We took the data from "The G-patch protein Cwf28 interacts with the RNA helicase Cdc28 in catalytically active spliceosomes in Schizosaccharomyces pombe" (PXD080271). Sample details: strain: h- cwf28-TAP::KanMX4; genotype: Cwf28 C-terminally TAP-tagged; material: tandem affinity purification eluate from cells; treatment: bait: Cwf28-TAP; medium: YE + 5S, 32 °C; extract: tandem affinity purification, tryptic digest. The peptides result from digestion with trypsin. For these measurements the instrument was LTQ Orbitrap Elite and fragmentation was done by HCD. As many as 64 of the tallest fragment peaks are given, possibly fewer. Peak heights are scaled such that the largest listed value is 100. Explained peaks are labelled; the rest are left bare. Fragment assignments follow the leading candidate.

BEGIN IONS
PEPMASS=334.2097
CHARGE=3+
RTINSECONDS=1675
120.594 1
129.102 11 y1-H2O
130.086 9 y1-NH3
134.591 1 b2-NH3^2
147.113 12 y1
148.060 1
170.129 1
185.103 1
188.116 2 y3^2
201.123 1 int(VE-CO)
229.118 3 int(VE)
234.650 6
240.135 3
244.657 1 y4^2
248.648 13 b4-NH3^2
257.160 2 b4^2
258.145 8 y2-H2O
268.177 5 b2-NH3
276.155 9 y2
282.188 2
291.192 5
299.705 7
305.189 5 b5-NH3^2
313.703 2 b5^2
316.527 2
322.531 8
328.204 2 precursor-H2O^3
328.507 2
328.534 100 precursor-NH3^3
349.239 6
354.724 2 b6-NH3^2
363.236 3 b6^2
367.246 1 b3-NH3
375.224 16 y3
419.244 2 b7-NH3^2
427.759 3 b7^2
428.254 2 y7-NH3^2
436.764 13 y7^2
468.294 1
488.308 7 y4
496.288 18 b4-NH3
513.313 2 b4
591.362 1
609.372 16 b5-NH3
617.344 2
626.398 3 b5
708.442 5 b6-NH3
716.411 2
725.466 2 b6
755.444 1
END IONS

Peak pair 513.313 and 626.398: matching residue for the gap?
The gap equals 113.085 and corresponds to leucine or isoleucine (L/I), which has a residue mass of 113.084.

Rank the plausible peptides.
KRVEIVEK
Posterior probability: 0.99

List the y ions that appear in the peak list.
y1, y2, y3, y4 and y7.

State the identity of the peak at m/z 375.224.
mz=375.224; ion=y3; description=the last 3 residues (VEK), charge 1+